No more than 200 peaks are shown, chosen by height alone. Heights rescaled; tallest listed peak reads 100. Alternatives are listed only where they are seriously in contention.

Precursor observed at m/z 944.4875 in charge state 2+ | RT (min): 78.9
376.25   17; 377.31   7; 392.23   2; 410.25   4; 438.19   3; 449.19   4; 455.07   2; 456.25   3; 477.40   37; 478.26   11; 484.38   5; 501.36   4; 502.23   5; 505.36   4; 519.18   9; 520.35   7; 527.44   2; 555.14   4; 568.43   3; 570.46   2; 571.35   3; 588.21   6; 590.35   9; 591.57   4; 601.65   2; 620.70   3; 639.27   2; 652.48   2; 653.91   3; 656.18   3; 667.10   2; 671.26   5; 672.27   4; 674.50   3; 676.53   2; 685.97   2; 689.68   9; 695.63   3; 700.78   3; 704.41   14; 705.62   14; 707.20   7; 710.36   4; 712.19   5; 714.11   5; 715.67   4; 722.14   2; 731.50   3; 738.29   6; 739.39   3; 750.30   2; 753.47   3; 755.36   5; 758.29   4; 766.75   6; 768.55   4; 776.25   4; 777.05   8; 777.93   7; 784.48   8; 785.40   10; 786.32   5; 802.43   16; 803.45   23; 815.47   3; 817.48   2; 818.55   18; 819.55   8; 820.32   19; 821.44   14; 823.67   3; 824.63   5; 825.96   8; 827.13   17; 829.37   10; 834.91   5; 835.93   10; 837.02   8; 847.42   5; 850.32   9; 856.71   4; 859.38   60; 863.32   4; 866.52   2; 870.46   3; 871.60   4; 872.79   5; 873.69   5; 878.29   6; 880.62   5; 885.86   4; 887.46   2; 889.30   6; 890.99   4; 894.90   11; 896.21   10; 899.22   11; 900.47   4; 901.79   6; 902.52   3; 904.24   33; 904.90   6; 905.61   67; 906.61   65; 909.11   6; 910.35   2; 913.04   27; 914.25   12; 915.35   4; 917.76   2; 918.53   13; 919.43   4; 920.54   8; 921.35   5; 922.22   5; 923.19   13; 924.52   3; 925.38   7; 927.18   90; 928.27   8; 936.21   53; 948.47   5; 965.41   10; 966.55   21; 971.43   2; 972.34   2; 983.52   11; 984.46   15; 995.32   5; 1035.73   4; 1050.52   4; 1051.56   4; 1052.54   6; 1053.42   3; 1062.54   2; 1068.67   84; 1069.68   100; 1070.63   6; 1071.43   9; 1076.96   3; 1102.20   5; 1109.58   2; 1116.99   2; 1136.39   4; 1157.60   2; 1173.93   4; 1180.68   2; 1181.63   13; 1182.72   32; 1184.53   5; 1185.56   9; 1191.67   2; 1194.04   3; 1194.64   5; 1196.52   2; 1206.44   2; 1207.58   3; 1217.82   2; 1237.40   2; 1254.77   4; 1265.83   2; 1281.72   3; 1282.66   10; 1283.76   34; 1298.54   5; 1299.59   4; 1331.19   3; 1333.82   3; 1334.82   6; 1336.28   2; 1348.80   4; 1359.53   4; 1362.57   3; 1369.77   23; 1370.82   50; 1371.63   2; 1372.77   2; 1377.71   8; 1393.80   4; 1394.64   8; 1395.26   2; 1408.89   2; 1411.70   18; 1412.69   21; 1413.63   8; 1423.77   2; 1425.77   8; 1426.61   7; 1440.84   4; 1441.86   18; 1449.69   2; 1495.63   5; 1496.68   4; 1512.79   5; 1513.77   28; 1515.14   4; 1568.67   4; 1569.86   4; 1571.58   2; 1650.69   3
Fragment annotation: 376.25 [y1]; 477.40 [y2]; 478.26 [y2 iso1]; 502.23 [b5-NH3]; 519.18 [b5]; 588.21 [b6-H2O]; 590.35 [y3]; 704.41 [y4]; 802.43 [b8-H2O]; 803.45 [b8-NH3]; 818.55 [y5]; 819.55 [y5 iso1]; 820.32 [b8]; 905.61 [y6]; 965.41 [b9-H2O]; 966.55 [b9-NH3]; 983.52 [b9]; 1052.54 [b10-H2O]; 1068.67 [y7]; 1181.63 [y8]; 1184.53 [b11]; 1282.66 [y9]; 1298.54 [b12]; 1299.59 [b12 iso1]; 1369.77 [y10]; 1394.64 [b13-NH3]; 1411.70 [b13]; 1423.77 [y11-NH3]; 1440.84 [y11]; 1512.79 [b14]
Possible sequences:
1. M(ox)ATQASTLYSNNITK(tmt) 0.99
Mods: oxidation on M1 and a TMT 6/10/11-plex tag on K15 | Calculated mass: 1886.9611 Da | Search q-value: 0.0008 | Taxon: Mus musculus | Observed mass: 1886.960 Da

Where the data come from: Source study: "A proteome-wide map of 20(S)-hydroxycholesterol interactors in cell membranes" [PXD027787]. The sample was obtained from Mus musculus. Experimental condition: strain: NIH3T3; material: cell lysate; extract: biotinylated 20(S)-hydroxycholesterol probe pulldown; method: TMT6plex labelling, real-time search. The digestion used trypsin. Fragmented using CID. The fragment scans are low resolution (about ±0.5 m/z).